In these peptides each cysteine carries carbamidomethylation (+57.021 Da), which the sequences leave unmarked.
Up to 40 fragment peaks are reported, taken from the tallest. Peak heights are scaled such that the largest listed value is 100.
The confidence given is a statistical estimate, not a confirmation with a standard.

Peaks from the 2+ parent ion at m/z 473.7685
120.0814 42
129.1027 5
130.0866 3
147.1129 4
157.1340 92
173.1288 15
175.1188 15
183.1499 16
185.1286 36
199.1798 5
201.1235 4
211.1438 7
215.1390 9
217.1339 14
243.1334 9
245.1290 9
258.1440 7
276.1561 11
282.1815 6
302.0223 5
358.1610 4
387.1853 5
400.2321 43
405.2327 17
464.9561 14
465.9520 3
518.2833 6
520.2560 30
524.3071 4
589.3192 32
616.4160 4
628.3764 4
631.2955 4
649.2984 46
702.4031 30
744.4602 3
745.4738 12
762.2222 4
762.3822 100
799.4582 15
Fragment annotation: F immonium at 120.08 | y1-H2O at 129.10 | y1-NH3 at 130.09 | y1 at 147.11 | a2 at 217.13 | b2 at 245.13 | y2-H2O at 258.14 | y2 at 276.16 | internal PLA at 282.18 | y3-H2O at 387.19 | y7++ at 400.23 | y4 at 518.28 | internal PLALE at 524.31 | y5 at 589.32 | y6 at 702.40 | y7 at 799.46
Interpretation: FPLALEEK
Confidence: 99%
Also possible: -
Modified residues: none
Molecular formula: C45H71N9O13
Precursor mass error: +5.6 ppm
Explained intensity: 34%
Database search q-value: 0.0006
Taxon: Homo sapiens
Observed mass: 945.522 Da
Residues the ladder does not order: L5-E6

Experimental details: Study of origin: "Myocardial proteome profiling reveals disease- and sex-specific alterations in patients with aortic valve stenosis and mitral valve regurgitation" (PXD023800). Species of origin: Homo sapiens. SDS lysis, bead homogenisation, SP3 clean-up, trypsin/LysC digestion, StageTips; pooled peptide reference; nanoLC C18 200-min gradient; Q Exactive HF-X Top20 DDA (reference) or Orbitrap Fusion (individual samples); label-free. Conditions of this sample: run type: pooled QC; method: Q Exactive HF-X, label-free data-dependent acquisition, unfractionated. Proteolytic enzyme: trypsin. Peptide fragmentation: HCD.